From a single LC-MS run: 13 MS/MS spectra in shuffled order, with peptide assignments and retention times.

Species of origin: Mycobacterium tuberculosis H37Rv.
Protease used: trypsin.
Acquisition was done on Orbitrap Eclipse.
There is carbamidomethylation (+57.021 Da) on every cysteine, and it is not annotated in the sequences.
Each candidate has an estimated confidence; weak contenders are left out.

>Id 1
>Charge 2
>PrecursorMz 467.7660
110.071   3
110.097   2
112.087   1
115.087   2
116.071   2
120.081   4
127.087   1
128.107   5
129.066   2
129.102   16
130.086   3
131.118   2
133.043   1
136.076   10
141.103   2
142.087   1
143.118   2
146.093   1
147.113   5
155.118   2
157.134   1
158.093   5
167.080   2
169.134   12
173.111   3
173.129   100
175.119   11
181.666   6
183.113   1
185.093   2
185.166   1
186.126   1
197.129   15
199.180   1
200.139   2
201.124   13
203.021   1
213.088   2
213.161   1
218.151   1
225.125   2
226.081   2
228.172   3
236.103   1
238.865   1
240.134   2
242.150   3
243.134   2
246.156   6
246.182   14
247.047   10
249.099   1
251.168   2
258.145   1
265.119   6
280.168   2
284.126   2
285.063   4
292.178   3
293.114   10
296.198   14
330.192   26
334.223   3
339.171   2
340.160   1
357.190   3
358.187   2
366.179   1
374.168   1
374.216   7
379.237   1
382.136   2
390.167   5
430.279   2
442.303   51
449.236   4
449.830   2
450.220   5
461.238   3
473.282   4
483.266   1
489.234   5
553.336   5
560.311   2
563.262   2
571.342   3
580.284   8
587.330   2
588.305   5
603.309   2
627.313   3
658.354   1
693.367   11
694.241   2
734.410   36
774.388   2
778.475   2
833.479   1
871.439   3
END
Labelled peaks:
- 129.10: y1-H2O
- 130.09: y1-NH3
- 136.08: immonium Y
- 147.11: y1
- 169.13: PV-CO internal
- 173.13: a2
- 183.11: b2-H2O
- 197.13: PV internal
- 201.12: b2
- 228.17: y2-H2O
- 246.18: y2
- 265.12: YE-CO internal
- 293.11: YE internal
- 296.20: PVV internal
- 390.17: YEP internal
- 442.30: y4
- 489.23: VYEP internal
- 553.34: y5-H2O
- 571.34: y5
- 734.41: y6
- 833.48: y7
Best match: TVYEPVVK
Assignment confidence: 99%
Alternatives: none in contention
RT: 47.5 min

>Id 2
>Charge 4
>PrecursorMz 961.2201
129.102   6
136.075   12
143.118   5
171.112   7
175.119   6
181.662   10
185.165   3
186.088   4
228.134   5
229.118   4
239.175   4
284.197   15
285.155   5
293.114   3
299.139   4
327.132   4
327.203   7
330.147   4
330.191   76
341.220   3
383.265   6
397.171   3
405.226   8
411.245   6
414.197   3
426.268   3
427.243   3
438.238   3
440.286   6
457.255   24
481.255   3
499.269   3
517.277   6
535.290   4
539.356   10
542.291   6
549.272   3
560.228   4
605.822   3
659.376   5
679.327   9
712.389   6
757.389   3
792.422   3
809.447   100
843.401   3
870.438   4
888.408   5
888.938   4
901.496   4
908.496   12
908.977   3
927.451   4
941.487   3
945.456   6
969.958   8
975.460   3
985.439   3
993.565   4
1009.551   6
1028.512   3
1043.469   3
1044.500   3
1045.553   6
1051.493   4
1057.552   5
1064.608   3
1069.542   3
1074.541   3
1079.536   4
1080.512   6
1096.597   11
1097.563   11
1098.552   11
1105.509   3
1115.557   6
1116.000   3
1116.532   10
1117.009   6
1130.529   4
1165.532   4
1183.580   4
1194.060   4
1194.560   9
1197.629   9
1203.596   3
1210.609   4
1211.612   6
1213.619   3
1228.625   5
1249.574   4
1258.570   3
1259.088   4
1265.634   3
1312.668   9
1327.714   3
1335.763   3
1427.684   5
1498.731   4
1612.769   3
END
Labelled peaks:
- 136.08: immonium Y
- 143.12: a2
- 171.11: b2
- 175.12: y1
- 186.09: QG internal
- 228.13: VQ internal
- 229.12: VE internal
- 284.20: b3
- 285.16: VQG internal
- 293.11: EY internal
- 299.14: YY-CO internal
- 327.13: YY internal
- 341.22: LVQ internal
- 383.27: b4
- 405.23: y7²⁺
- 411.25: y3
- 414.20: QGVE internal
- 440.29: b5
- 481.26: LMHV internal
- 539.36: b6
- 542.29: y4
- 712.39: y6
- 792.42: y7-NH3
- 809.45: y7
- 870.44: b9
- 888.41: y16²⁺
- 908.50: y8
- 941.49: b10
- 969.96: y17²⁺
- 1009.55: y9
- 1028.51: b11
- 1051.49: y18²⁺
- 1096.60: y10
- 1097.56: b12-H2O
- 1115.56: b12
- 1116.00: y19²⁺
- 1165.53: y20²⁺
- 1194.06: y21²⁺
- 1194.56: y21²⁺ 13C
- 1197.63: y11
- 1210.61: b13-H2O
- 1211.61: b13-NH3
- 1228.63: b13
- 1249.57: y22-NH3²⁺
- 1312.67: y12
- 1327.71: b14
- 1427.68: y13
- 1498.73: y14
- 1612.77: y15
Best match: VAIVGVGNCASSLVQGVEYYYNADDTSTVPGLMHVR
Assignment confidence: 99%
Alternatives: none in contention
RT: 113.3 min

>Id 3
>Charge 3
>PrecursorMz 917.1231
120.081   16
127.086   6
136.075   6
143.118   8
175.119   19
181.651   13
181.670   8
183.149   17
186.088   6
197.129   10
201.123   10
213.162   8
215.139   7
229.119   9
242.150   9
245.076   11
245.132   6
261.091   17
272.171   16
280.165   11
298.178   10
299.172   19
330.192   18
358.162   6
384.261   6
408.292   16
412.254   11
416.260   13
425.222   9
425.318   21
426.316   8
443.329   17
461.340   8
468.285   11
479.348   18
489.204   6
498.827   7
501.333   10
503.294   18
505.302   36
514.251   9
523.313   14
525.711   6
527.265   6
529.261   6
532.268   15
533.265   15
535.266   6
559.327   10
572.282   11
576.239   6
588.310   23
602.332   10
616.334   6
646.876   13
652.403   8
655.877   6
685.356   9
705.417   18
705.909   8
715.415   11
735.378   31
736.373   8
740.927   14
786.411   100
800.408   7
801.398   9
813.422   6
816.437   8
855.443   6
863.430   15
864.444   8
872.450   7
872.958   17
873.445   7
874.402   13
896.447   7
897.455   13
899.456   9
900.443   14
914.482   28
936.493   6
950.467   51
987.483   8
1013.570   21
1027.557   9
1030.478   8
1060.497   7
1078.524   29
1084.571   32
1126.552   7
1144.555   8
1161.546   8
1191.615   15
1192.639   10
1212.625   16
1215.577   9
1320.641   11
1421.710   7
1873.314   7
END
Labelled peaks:
- 120.08: immonium F
- 175.12: y1
- 242.15: AGI internal
- 261.09: b2
- 416.26: y3
- 588.31: y5
- 685.36: PMLTEL internal
- 735.38: y6
- 863.43: y7
- 873.45: y15-NH3²⁺
- 874.40: b9
- 950.47: y8
- 987.48: b10
- 1060.50: y9-H2O
- 1078.52: y9
- 1191.62: y10
- 1192.64: y22-H2O²⁺
- 1215.58: b12
- 1320.64: y11
- 1421.71: y12
Best match: MESAGIAVDLPMLTELQSQFGDQIR
Assignment confidence: 99%
Alternatives: none in contention
Looks chimeric with: VAQIFGVQAVPTVVALAAGQPISSFQGLQPADQLSR, 4+, precursor 916.75. Ions: b3 299.17, b4 412.25, y4 503.29, b5 559.33, b7 715.42, y7 786.41, y9 1027.56, y10 1084.57, y11 1212.63
RT: 121.5 min

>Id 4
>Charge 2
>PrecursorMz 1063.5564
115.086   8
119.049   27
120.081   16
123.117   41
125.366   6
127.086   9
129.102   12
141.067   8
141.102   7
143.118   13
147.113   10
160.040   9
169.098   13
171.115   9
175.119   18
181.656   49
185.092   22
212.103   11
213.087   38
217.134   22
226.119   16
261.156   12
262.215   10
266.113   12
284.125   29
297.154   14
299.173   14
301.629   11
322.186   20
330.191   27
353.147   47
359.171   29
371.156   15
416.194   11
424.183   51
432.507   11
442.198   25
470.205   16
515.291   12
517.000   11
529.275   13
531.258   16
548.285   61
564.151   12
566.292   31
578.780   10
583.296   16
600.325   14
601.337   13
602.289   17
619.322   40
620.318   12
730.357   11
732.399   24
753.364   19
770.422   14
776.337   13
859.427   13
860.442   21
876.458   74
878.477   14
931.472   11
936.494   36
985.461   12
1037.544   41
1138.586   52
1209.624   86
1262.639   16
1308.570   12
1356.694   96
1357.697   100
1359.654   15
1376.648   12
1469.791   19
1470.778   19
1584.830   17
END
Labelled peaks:
- 120.08: immonium F
- 143.12: a2
- 171.12: b2
- 175.12: y1
- 226.12: AGP internal
- 299.17: b4
- 322.19: y2
- 359.17: PFN internal
- 416.19: GPFN internal
- 531.26: y4-NH3
- 548.29: y4
- 602.29: y5-NH3
- 619.32: y5
- 732.40: y6
- 770.42: b8
- 936.49: y8
- 1037.54: y9
- 1138.59: y10
- 1209.62: y11
- 1356.69: y12
- 1357.70: y12 13C
- 1469.79: y13
Best match: AVAGPFNLFATTGFLAPEFR
Assignment confidence: 99%
Alternatives: none in contention
RT: 124.3 min

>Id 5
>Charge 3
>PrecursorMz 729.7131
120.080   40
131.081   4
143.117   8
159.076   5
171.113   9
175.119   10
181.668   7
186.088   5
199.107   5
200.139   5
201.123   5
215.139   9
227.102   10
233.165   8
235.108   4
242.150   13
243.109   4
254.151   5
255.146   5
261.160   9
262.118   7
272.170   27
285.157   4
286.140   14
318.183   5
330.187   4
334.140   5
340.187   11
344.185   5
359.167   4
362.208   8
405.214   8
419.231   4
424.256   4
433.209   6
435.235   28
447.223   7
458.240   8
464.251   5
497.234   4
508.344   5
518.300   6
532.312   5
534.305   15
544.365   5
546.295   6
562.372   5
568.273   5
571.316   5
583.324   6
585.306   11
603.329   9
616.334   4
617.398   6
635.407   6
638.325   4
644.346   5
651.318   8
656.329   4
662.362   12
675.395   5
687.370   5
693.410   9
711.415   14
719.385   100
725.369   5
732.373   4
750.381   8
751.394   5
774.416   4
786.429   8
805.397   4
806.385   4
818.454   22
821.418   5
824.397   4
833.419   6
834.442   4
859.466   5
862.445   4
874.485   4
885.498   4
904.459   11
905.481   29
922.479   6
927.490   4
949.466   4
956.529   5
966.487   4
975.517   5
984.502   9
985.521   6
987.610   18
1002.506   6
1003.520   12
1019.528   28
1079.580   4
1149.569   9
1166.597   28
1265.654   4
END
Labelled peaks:
- 120.08: immonium F
- 143.12: a2
- 171.11: b2
- 175.12: y1
- 186.09: GQ internal
- 201.12: TV internal
- 233.17: FL-CO internal
- 255.15: y2-NH3
- 261.16: FL internal
- 262.12: FN internal
- 272.17: y2
- 285.16: VGQ internal
- 286.14: b3
- 318.18: FLG internal
- 334.14: ADF internal
- 405.21: a4
- 419.23: FATV internal
- 433.21: b4
- 435.24: y3
- 447.22: ADFL internal
- 518.30: a5
- 534.31: y4
- 546.30: b5
- 585.31: b6-H2O
- 662.36: y5
- 719.39: y6
- 732.37: b7-H2O
- 750.38: b7
- 818.45: y7
- 821.42: b8
- 904.46: b9-H2O
- 905.48: y8
- 1002.51: y9-NH3
- 1003.52: b10-H2O
- 1019.53: y9
- 1149.57: y10-NH3
- 1166.60: y10
- 1265.65: y11
Best match: VADFLGFATVFNSVGQVYPR
Assignment confidence: 99%
Alternatives: none in contention
RT: 120.4 min

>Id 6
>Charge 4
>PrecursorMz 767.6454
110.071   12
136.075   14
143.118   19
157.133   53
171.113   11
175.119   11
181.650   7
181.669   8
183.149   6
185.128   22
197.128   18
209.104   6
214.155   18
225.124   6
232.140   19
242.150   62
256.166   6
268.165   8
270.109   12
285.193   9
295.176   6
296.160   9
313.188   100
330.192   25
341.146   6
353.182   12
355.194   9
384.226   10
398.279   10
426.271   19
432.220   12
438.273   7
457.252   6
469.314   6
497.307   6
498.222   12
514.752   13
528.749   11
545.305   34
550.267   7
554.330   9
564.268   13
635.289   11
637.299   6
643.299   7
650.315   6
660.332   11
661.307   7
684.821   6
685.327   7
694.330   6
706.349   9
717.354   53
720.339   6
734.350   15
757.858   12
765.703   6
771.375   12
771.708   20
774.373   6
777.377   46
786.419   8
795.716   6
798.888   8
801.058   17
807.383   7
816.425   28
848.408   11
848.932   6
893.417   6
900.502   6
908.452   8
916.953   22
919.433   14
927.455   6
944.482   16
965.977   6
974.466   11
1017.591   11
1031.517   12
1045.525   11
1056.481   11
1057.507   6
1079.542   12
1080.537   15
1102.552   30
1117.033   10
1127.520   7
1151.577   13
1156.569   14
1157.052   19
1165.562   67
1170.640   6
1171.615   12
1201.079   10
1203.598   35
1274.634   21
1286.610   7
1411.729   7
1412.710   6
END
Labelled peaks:
- 110.07: immonium H
- 143.12: GL-CO internal
- 157.13: a2
- 171.11: GL internal
- 175.12: y1
- 185.13: b2
- 209.10: AH internal
- 214.16: IQ-CO internal
- 232.14: y2
- 242.15: IQ internal
- 270.11: PGD internal
- 285.19: a3
- 295.18: b3-H2O
- 296.16: b3-NH3
- 313.19: b3
- 341.15: APGD internal
- 398.28: a4
- 426.27: b4
- 432.22: y4
- 469.31: a5
- 497.31: b5
- 498.22: PGDID internal
- 514.75: y10-NH3²⁺
- 545.31: y5
- 554.33: b6
- 643.30: y6-NH3
- 660.33: y6
- 706.35: y14²⁺
- 717.35: y7
- 777.38: y23³⁺
- 798.89: y16²⁺
- 801.06: y24³⁺
- 816.43: y8
- 916.95: y18²⁺
- 927.46: y9-NH3
- 944.48: y9
- 974.47: y19²⁺
- 1045.53: y10
- 1102.55: y11
- 1117.03: y22²⁺
- 1157.05: y23-NH3²⁺
- 1165.56: y23²⁺
- 1201.08: y24²⁺
- 1203.60: y12
- 1274.63: y13
Best match: AIQLAGLAPGDIDHVNAHATGTQVGDLAEGR
Assignment confidence: 99%
Alternatives: none in contention
RT: 100.9 min

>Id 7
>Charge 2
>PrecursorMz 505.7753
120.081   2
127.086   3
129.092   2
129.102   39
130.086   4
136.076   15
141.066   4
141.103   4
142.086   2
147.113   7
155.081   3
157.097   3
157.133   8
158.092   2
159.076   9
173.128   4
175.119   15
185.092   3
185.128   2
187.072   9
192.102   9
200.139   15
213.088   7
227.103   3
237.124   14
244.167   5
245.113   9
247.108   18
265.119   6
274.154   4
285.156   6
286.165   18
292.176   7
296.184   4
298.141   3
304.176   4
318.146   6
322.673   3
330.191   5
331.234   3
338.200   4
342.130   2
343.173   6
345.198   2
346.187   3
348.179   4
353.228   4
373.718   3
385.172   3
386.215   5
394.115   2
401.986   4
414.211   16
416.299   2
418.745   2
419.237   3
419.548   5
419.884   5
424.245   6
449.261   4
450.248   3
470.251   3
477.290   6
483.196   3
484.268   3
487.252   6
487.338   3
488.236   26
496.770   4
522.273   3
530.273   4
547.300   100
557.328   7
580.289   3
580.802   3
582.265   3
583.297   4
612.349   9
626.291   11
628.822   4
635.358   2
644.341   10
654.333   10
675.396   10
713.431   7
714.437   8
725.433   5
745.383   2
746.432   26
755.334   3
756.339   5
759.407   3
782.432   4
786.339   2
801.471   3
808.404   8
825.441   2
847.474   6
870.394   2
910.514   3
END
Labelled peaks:
- 120.08: immonium F
- 136.08: immonium Y
- 158.09: y1-NH3
- 175.12: y1
- 237.12: a2
- 247.11: b2-H2O
- 265.12: b2
- 274.15: y5²⁺
- 304.18: y2-H2O
- 318.15: b3-H2O
- 338.20: y6²⁺
- 373.72: y7²⁺
- 424.25: y8²⁺
- 450.25: y4
- 496.77: parent-H2O²⁺
- 530.27: y5-NH3
- 547.30: y5
- 675.40: y6
- 746.43: y7
- 847.47: y8
Best match: YTAKPGAFR
Assignment confidence: 99%
Alternatives: none in contention
Looks chimeric with: RGEAPDENSPEAIK, 3+, precursor 504.91. Ions: y1 147.11, y3 331.23, b3 343.17, b4 414.21, y5 557.33, b6 626.29, b7 755.33
RT: 33.6 min

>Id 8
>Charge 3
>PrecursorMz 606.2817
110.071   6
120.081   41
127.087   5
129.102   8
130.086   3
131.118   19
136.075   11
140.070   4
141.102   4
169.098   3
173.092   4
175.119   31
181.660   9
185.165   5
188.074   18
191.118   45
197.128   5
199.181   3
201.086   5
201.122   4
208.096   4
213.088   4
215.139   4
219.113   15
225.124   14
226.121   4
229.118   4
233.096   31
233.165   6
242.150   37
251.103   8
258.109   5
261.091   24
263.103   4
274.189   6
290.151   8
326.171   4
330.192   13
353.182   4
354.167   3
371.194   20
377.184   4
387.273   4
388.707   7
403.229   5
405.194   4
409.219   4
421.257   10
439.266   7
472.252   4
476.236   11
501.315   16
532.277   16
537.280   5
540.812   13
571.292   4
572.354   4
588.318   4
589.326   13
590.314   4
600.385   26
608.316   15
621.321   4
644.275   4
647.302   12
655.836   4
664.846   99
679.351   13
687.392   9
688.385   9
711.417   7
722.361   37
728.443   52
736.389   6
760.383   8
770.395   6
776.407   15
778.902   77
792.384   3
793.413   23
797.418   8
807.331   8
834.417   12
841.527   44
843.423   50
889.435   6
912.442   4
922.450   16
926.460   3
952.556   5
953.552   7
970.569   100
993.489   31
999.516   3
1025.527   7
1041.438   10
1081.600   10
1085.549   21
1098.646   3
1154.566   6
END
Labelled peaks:
- 110.07: immonium H
- 120.08: immonium F
- 136.08: immonium Y
- 175.12: y1
- 251.10: a2
- 261.09: b2-H2O
- 388.71: y7²⁺
- 409.22: y3
- 537.28: y4
- 608.32: y5
- 644.28: b5
- 647.30: y11-NH3²⁺
- 679.35: y6
- 776.41: y7
- 807.33: b6
- 993.49: y9-NH3
- 1041.44: b8
Best match: DYVEHYYAPAAQSFR
Assignment confidence: 99%
Alternatives: none in contention
Looks chimeric with: MEIDSRPVEIDEVER, 3+, precursor 606.30. Ions: y3 403.23, y4 532.28, y6 760.38, y9 1085.55
RT: 78.8 min

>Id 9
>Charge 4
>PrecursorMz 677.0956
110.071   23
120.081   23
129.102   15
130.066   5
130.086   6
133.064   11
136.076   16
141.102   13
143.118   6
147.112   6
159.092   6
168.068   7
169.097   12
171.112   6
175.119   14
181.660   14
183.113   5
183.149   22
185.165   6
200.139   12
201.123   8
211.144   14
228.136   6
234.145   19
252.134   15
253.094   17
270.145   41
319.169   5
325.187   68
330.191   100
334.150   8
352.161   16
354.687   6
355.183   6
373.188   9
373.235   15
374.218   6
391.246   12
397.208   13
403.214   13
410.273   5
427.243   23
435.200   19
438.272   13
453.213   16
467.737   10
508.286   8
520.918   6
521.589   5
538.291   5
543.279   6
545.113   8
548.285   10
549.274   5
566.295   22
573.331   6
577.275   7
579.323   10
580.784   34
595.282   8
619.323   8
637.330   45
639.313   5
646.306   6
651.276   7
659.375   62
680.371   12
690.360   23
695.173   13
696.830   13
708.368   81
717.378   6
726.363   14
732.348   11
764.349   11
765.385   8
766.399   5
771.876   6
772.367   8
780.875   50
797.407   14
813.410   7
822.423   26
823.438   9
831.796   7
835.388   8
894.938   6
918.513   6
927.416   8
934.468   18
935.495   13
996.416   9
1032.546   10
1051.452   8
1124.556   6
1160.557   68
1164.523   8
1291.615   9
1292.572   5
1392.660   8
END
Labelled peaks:
- 110.07: immonium H
- 129.10: y1-H2O
- 130.09: y1-NH3
- 136.08: immonium Y
- 141.10: AP-CO internal
- 147.11: y1
- 169.10: AP internal
- 183.11: VT-H2O internal
- 183.15: PL-CO internal
- 200.14: LN-CO internal
- 201.12: VT internal
- 211.14: PL internal
- 228.14: LN internal
- 234.15: y2
- 252.13: PAT-H2O internal
- 253.09: b2
- 270.15: PAT internal
- 319.17: b6²⁺
- 325.19: PLN internal
- 334.15: b3-H2O
- 352.16: b3
- 354.69: b7²⁺
- 397.21: y3
- 403.21: b8²⁺
- 435.20: b4-H2O
- 438.27: PLNL internal
- 453.21: b4
- 467.74: y8²⁺
- 520.92: y14³⁺
- 548.29: b5-H2O
- 566.30: b5
- 580.78: y10²⁺
- 619.32: b6-H2O
- 637.33: b6
- 646.31: y11²⁺
- 651.28: PEHASE internal
- 680.37: a7
- 690.36: y19³⁺
- 696.83: y12²⁺
- 708.37: b7
- 726.36: y6
- 732.35: y13²⁺
- 771.88: y14-H2O²⁺
- 772.37: y14-NH3²⁺
- 780.88: y14²⁺
- 797.41: y7
- 813.41: b16-NH3²⁺
- 918.51: b9
- 934.47: y8
- 1032.55: b10
- 1160.56: y10
- 1291.62: y11
- 1392.66: y12
Best match: HDVTIAAPLNLPATMPEHASELYSK
Assignment confidence: 99%
Alternatives: none in contention
RT: 103.9 min

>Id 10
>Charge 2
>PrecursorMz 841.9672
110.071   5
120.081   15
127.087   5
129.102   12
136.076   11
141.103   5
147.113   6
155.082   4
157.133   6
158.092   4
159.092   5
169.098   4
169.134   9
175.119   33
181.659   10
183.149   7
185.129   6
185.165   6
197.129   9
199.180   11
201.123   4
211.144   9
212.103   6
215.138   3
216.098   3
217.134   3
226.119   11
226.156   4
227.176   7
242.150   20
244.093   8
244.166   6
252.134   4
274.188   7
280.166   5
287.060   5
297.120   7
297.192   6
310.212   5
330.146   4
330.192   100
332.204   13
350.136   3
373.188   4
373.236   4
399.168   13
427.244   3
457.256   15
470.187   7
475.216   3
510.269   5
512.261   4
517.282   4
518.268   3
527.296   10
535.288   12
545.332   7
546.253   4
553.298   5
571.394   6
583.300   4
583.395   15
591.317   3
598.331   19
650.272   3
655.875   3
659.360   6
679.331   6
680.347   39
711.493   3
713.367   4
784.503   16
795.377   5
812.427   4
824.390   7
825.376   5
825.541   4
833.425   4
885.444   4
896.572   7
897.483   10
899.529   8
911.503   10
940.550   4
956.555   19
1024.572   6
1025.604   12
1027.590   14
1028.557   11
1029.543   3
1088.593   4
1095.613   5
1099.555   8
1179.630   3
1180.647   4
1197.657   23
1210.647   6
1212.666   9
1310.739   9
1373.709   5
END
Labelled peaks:
- 157.13: a2
- 158.09: y1-NH3
- 175.12: y1
- 185.13: b2
- 242.15: b3
- 274.19: y2
- 373.19: b4
- 583.40: y5
- 655.88: y12²⁺
- 711.49: y6
- 825.54: y7
- 896.57: y8
- 1025.60: y9
- 1179.63: y11-H2O
- 1180.65: y11-NH3
- 1197.66: y11
- 1310.74: y12
Best match: ALGMLGDEANKPLVVR
Assignment confidence: 99%
Alternatives: none in contention
Looks chimeric with: LLDQGQAGDNVGLLLR, 2+, precursor 841.47. Ions: b2 227.18, y5 571.39, y7 784.50, y8 899.53, y9 956.56, y10 1027.59, y12 1212.67
RT: 93.7 min

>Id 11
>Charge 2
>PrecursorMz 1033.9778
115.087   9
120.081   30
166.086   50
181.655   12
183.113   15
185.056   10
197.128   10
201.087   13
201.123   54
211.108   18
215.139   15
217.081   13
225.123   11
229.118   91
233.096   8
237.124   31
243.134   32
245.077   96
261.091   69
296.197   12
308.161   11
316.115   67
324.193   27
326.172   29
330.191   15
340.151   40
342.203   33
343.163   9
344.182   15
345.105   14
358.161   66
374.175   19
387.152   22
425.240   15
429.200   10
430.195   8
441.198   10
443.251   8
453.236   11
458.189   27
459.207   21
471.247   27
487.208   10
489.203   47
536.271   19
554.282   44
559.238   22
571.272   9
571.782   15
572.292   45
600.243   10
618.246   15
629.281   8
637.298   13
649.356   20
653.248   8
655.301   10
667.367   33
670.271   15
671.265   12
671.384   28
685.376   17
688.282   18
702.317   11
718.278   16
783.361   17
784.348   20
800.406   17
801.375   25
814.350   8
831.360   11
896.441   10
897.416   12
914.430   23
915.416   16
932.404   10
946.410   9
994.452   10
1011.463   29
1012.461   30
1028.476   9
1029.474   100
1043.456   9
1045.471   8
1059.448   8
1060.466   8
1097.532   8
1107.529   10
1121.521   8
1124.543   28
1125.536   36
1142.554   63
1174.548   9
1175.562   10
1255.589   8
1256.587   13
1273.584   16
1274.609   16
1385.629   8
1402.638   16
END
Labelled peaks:
- 120.08: immonium F
- 166.09: y1
- 197.13: TL-H2O internal
- 201.09: EA internal
- 201.12: a2
- 211.11: b2-H2O
- 215.14: TL internal
- 217.08: DE-CO internal
- 225.12: IE-H2O internal
- 229.12: b2
- 233.10: ME-CO internal
- 237.12: y2
- 243.13: IE internal
- 245.08: DE internal
- 261.09: ME internal
- 308.16: y3
- 316.12: DEA internal
- 324.19: b3-H2O
- 326.17: IET-H2O internal
- 340.15: ELD-H2O internal
- 342.20: b3
- 343.16: LDN internal
- 344.18: IET internal
- 345.11: DND internal
- 358.16: ELD internal
- 374.18: IME internal
- 387.15: DEAA internal
- 429.20: LDEA internal
- 443.25: a4
- 453.24: b4-H2O
- 458.19: LDND internal
- 459.21: ETLD internal
- 471.25: b4
- 489.20: DIME internal
- 554.28: b5-H2O
- 572.29: b5
- 667.37: b6-H2O
- 685.38: b6
- 800.41: b7
- 896.44: b8-H2O
- 897.42: b8-NH3
- 1011.46: b9-H2O
- 1012.46: b9-H2O 13C
- 1029.47: b9
- 1124.54: b10-H2O
- 1125.54: b10-NH3
- 1142.55: b10
- 1255.59: b11-H2O
- 1256.59: b11-NH3
- 1273.58: b11
- 1385.63: b12-NH3
- 1402.64: b12
Best match: EVIETLDNDIMELDEAAF
Assignment confidence: 99%
Alternatives: none in contention
RT: 121.1 min

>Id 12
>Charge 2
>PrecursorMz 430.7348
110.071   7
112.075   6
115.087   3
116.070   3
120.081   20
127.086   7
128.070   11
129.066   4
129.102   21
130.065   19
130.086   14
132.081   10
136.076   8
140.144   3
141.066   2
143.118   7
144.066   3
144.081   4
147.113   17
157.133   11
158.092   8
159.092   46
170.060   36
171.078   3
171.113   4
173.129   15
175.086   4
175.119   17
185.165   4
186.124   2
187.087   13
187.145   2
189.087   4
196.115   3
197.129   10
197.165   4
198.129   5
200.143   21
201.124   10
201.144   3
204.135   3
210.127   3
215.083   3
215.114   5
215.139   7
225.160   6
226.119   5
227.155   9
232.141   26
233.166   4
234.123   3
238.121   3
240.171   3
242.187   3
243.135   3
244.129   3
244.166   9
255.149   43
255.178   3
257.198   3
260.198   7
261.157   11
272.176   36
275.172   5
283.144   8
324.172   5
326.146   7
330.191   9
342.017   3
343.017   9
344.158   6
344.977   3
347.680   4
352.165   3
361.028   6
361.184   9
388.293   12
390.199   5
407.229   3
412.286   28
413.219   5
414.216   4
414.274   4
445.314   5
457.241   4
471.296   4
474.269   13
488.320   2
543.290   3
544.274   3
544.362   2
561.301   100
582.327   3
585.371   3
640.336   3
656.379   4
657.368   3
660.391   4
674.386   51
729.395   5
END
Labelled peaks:
- 158.09: y1-NH3
- 159.09: immonium W
- 175.12: y1
- 215.11: y2-NH3
- 232.14: y2
- 272.18: a2
- 344.16: y3-NH3
- 361.18: y3
- 457.24: y4-NH3
- 474.27: y4
- 543.29: y5-H2O
- 544.27: y5-NH3
- 561.30: y5
- 656.38: y6-H2O
- 674.39: y6
Best match: WLSLEGR
Assignment confidence: 99%
Alternatives: none in contention
RT: 70.3 min

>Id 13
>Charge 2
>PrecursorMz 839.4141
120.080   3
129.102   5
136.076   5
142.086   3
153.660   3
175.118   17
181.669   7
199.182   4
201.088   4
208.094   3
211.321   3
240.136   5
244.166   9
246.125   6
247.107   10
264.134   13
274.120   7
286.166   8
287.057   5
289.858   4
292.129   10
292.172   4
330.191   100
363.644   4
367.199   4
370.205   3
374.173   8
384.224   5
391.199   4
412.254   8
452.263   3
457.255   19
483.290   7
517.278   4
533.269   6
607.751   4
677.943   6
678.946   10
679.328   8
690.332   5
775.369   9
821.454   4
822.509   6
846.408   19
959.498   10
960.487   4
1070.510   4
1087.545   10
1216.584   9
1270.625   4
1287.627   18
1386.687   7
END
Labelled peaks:
- 136.08: immonium Y
- 175.12: y1
- 264.13: a2
- 274.12: b2-H2O
- 292.13: b2
- 374.17: b3-NH3
- 391.20: b3
- 533.27: y5
- 775.37: y7
- 846.41: y8
- 959.50: y9
- 1070.51: y10-NH3
- 1087.55: y10
- 1216.58: y11
- 1270.63: y12-NH3
- 1287.63: y12
- 1386.69: y13
Best match: QYVAEQLANQGVSDR
Assignment confidence: 99%
Alternatives: none in contention
RT: 61.3 min